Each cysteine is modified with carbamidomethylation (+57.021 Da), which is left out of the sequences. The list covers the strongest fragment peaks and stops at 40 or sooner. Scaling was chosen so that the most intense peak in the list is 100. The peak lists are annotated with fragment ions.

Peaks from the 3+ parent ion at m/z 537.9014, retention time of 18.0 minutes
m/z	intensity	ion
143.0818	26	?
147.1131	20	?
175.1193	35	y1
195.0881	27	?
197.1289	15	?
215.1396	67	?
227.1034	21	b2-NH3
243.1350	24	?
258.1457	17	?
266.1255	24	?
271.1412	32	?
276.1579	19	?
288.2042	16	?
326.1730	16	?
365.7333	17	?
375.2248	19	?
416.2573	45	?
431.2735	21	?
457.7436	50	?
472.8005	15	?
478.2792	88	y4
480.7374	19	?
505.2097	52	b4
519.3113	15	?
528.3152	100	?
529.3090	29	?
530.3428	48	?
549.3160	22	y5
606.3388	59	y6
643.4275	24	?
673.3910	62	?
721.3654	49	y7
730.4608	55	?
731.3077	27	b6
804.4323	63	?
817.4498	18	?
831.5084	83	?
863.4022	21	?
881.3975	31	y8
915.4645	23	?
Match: KDTCPECDGAGFVR, secure
Formula: C65H102N20O24S2; Precursor mass error: +0.4 ppm; Matched intensity: 27%; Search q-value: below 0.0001
Probable co-eluting peptide: AAQMGQIVEK/2 at m/z 537.79, with b2 143.0818, y1 147.1131, b3 271.1412, y2 276.1579, y3 375.2248, y6 673.3910, y7 804.4323

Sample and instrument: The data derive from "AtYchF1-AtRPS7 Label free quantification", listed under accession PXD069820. Species sampled: Arabidopsis thaliana. Label-free proteomics of Arabidopsis seedlings overexpressing AtYchF1 or AtRPS7 in their respective knockdown mutant backgrounds. Lines expressing interaction-deficient mutant forms are included to assess the functional significance of the YchF1–RPS7 interaction, with Columbia wild type as a control. Conditions of this sample: material: whole seedlings; time: 11 days old. Protein cleavage by trypsin. The mass spectrometer used was Orbitrap Fusion Lumos, with HCD as the fragmentation method.